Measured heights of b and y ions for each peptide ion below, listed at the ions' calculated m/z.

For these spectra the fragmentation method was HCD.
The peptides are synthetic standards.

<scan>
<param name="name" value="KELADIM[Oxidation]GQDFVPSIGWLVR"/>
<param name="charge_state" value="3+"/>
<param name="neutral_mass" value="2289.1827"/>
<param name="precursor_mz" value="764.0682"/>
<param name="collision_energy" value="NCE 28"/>
<mz>175.1190 258.1448 274.1874 371.2289 387.2714 409.2098 442.2660 464.2742 501.7499 513.8083 557.2930 559.2634 573.3508 630.3722 632.7975 670.3770 682.3317 743.4563 817.4124 830.4883 927.5411 1002.4924 1026.6095 1117.5194 1173.6779 1264.5878 1288.7048 1363.6562</mz>
<intensity>24 9 12 20 21 7 35 510 14 25 34 149 28 127 111 51 36 61 51 67 1000 28 45 95 15 102 17 153</intensity>
<assignment>"y1" "b2" "y2" "b3" "y3" "b7^2+" "b4" "y8^2+" "b9^2+" "y9^2+" "b5" "b10^2+" "y4" "y5" "b11^2+" "b6" "b12^2+" "y6" "b7" "y7" "y8" "b9" "y9" "b10" "y10" "b11" "y11" "b12"</assignment>
</scan>

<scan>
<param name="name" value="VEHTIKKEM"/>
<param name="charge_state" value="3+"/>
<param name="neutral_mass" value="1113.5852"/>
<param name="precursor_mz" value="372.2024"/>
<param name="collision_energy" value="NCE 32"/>
<mz>150.0583 229.1183 366.1772 407.1959 443.7444 508.2657 535.2908 648.3749 749.4226</mz>
<intensity>631 241 180 1000 637 287 689 216 589</intensity>
<assignment>"y1" "b2" "b3" "y3" "y7^2+" "y8^2+" "y4" "y5" "y6"</assignment>
</scan>

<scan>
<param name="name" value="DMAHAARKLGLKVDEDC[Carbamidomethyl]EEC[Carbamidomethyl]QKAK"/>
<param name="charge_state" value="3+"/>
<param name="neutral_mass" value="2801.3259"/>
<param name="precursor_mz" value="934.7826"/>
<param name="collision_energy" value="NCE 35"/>
<mz>147.1128 218.1499 247.0747 346.2449 441.2242 455.1707 474.3035 497.7662 526.2078 526.2769 582.8190 597.2449 634.3341 646.8665 696.4006 753.3461 753.9141 755.8110 763.3767 818.4354 819.8585 875.9489 881.4410 892.4193 955.9642 994.5251 1020.4855 1051.5465 1052.4500 1085.0068 1164.6306 1165.0221 1167.4769 1174.5885 1229.0514 1292.7256 1411.5464</mz>
<intensity>302 528 404 408 84 415 178 136 277 163 361 144 312 1000 462 70 428 72 183 232 80 460 197 142 104 190 363 158 294 373 220 124 228 214 162 96 165</intensity>
<assignment>"y1" "y2" "b2" "y3" "b8^2+" "b4" "y4" "b9^2+" "b5" "b10^2+" "b11^2+" "b6" "y5" "b12^2+" "b13^2+" "b7" "b14^2+" "y12^2+" "y6" "b15^2+" "y13^2+" "b16^2+" "b8" "y7" "b17^2+" "b9" "b18^2+" "b10" "y8" "b19^2+" "b11" "b20^2+" "y9" "y20^2+" "b21^2+" "b12" "y11"</assignment>
</scan>

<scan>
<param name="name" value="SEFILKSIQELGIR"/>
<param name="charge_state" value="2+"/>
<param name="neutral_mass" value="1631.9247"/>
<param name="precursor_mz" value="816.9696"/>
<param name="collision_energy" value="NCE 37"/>
<mz>175.1190 217.0819 345.2245 364.1503 458.3085 477.2344 522.3140 578.8561 587.3511 590.3184 635.3981 708.9323 715.4097 805.4454 828.4938 915.5258 1043.6207 1156.7048 1269.7889 1416.8573</mz>
<intensity>107 649 74 912 155 157 79 59 123 13 12 19 177 37 186 1000 800 595 122 19</intensity>
<assignment>"y1" "b2" "y3" "b3" "y4" "b4" "y9^2+" "y10^2+" "y5" "b5" "y11^2+" "y12^2+" "y6" "b7" "y7" "y8" "y9" "y10" "y11" "y12"</assignment>
</scan>

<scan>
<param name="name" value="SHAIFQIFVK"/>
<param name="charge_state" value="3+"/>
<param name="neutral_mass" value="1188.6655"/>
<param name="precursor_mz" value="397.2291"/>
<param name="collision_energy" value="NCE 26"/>
<mz>147.1128 197.1284 225.0982 246.1812 253.6705 278.6476 296.1353 342.6768 393.2496 409.2194 506.3337 556.2878 634.3923 684.3464 797.4304</mz>
<intensity>369 102 263 358 29 40 856 40 606 1000 542 441 113 216 31</intensity>
<assignment>"y1" "y3^2+" "b2" "y2" "y4^2+" "b5^2+" "b3" "b6^2+" "y3" "b4" "y4" "b5" "y5" "b6" "b7"</assignment>
</scan>

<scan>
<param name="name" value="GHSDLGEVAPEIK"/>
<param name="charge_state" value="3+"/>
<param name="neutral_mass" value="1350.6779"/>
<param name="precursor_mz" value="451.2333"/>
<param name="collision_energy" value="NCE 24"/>
<mz>147.1128 195.0876 243.6497 255.6190 260.1969 279.1683 282.1197 284.1297 328.7025 348.6510 389.2395 393.2238 397.1466 398.1852 421.7346 433.7038 482.2302 486.2922 510.2307 557.3293 567.2521 656.3978 696.2947 785.4404 795.3632 842.4618 866.4003 1092.4956</mz>
<intensity>35 50 191 8 179 91 16 23 56 90 35 3 105 62 4 13 46 1000 202 696 310 412 960 46 233 20 31 3</intensity>
<assignment>"y1" "b2" "y4^2+" "b5^2+" "y2" "y5^2+" "b3" "b6^2+" "y6^2+" "b7^2+" "y3" "y7^2+" "b4" "b8^2+" "y8^2+" "b9^2+" "b10^2+" "y4" "b5" "y5" "b6" "y6" "b7" "y7" "b8" "y8" "b9" "b11"</assignment>
</scan>

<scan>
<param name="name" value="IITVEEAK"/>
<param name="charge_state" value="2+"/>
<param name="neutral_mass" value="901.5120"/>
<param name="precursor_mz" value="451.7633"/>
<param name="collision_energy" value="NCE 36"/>
<mz>147.1128 218.1499 227.1754 328.2231 347.1925 476.2351 575.3035 676.3512 789.4352</mz>
<intensity>271 778 241 31 325 573 251 1000 179</intensity>
<assignment>"y1" "y2" "b2" "b3" "y3" "y4" "y5" "y6" "y7"</assignment>
</scan>

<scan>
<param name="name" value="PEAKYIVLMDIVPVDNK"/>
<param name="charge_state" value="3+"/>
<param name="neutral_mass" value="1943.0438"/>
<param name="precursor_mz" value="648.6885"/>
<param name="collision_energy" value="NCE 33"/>
<mz>131.0815 147.1128 227.1026 261.1557 286.6556 298.1397 376.1827 401.2289 426.2347 457.7709 475.2511 572.3038 572.3076 580.8046 589.2980 671.3723 702.3821 784.4564 801.4505 899.4764 899.4833 914.5346 1030.5238 1143.6078 1160.6021</mz>
<intensity>15 59 79 162 75 57 117 65 61 70 52 1000 1000 307 75 245 123 65 178 186 186 100 92 27 126</intensity>
<assignment>"y2^2+" "y1" "b2" "y2" "y5^2+" "b3" "y3" "b7^2+" "b4" "b8^2+" "y4" "y5" "y10^2+" "b10^2+" "b5" "y6" "b6" "y7" "b7" "b16^2+" "y8" "b8" "y9" "y10" "b10"</assignment>
</scan>

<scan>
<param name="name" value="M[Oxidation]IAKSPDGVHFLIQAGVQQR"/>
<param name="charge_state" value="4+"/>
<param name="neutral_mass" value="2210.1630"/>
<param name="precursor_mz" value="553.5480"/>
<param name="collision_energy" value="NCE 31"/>
<mz>175.1190 216.1217 261.1267 265.6559 294.1666 303.1775 329.6852 332.1638 393.7145 400.5341 431.2361 438.2288 460.2588 475.9235 518.6097 523.2828 526.7633 530.3045 542.2887 547.2908 561.2958 587.3260 600.2975 644.3436 656.8395 658.3631 713.3816 759.3705 777.4109 786.4217 812.9294 841.4402 876.4630 915.4604 1052.5193</mz>
<intensity>136 42 121 84 60 187 61 96 25 78 1000 133 33 43 122 71 404 279 22 63 26 922 590 55 888 829 704 45 289 119 58 163 19 49 22</intensity>
<assignment>"y1" "y3^2+" "b2" "y4^2+" "y5^2+" "y2" "y6^2+" "b3" "y7^2+" "b11^3+" "y3" "b12^3+" "b4" "b13^3+" "b14^3+" "y14^3+" "b10^2+" "y4" "b15^3+" "b5" "b16^3+" "y5" "b11^2+" "b6" "b12^2+" "y6" "b13^2+" "b7" "b14^2+" "y7" "b15^2+" "b16^2+" "y16^2+" "b9" "b10"</assignment>
</scan>

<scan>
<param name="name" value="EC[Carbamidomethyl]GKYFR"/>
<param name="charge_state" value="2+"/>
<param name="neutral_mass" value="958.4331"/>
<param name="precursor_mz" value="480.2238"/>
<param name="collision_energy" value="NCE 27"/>
<mz>175.1190 290.0805 307.1765 322.1874 335.6872 347.1020 415.7025 485.2507 613.3456 638.2603 670.3671 785.3287 830.3978</mz>
<intensity>202 193 42 338 174 19 773 909 129 21 1000 21 43</intensity>
<assignment>"y1" "b2" "y4^2+" "y2" "y5^2+" "b3" "y6^2+" "y3" "y4" "b5" "y5" "b6" "y6"</assignment>
</scan>

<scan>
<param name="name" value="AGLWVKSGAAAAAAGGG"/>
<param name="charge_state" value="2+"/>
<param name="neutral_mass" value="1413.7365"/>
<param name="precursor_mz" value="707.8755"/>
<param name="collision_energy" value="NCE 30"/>
<mz>129.0659 133.0608 190.0822 242.1499 261.1194 332.1565 403.1936 428.2292 435.7452 471.2638 474.2307 506.7823 527.2977 542.3009 545.2678 577.8195 587.3042 613.3380 641.8488 655.3926 670.3595 742.4246 760.3584 799.4461 870.4832 888.4534 941.5203 987.5218 1012.5574 1083.5946 1154.6317 1173.6011 1225.6688</mz>
<intensity>63 219 316 128 344 173 95 325 19 290 38 1000 413 875 16 250 5 40 18 46 12 37 10 26 90 96 171 69 243 182 109 24 24</intensity>
<assignment>"b2" "y2" "y3" "b3" "y4" "y5" "y6" "b4" "b9^2+" "b10^2+" "y7" "b11^2+" "b5" "b12^2+" "y8" "b13^2+" "y14^2+" "b14^2+" "b15^2+" "b6" "b16^2+" "b7" "y11" "b8" "b9" "y12" "b10" "y13" "b11" "b12" "b13" "y14" "b14"</assignment>
</scan>